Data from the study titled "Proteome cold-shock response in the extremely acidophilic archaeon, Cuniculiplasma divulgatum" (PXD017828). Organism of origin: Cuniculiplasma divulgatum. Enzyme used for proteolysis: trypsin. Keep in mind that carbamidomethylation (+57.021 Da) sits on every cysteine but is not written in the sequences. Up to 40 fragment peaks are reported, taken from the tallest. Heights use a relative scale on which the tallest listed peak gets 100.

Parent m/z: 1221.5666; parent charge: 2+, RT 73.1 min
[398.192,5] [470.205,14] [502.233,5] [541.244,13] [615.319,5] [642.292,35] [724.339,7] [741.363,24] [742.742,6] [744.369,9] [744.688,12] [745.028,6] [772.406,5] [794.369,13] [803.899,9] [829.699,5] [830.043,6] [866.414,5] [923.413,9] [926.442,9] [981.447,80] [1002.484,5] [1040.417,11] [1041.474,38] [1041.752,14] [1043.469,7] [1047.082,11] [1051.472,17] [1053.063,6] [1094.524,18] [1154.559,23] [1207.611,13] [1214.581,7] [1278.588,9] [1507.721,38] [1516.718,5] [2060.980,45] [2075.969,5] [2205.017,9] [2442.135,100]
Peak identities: 794.369 [y7], 923.413 [y8], 1051.472 [y9], 502.233 [b4], 615.319 [b5], 1002.484 [b8], 1278.588 [b10], 2442.135 [parent]
Proposed peptide: MQELICNIEFLQEGDEFQAK
Estimated confidence: highly likely
Formula: C106H164N26O36S2 | Calculated monoisotopic mass: 2441.1243 Da | Error: -2.3 ppm | Explained intensity: 25% | Bonds covered: 7 of 19 | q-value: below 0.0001 | Protein's organism: Cuniculiplasma divulgatum | Order not fixed by the main ion series: M1-L4, C6-I8, E9-F10, G14-K20